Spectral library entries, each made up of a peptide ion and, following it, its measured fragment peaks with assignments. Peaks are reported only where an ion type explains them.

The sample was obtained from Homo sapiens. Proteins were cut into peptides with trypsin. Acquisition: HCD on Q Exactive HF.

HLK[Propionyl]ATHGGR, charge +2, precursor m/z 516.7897
74.061=820 T immonium
86.097=1077 L/I immonium
110.072=8081 H immonium
112.087=385 R-NH3 immonium
129.113=442 R immonium
158.093=825 y1-NH3
175.120=3081 y1
223.156=5792 a2
251.150=6570 b2
289.161=543 y3
391.715=634 y7++
401.224=638 b7++
417.262=2217 b3-H2O
426.220=436 y4
435.273=682 b3
448.260=2193 y8++
507.785=1842 precursor-H2O++
527.272=1450 y5
598.307=3681 y6
765.408=516 y7-NH3
782.429=10000 y7
877.501=437 y8-H2O
895.509=3842 y8
Est. probability: 90%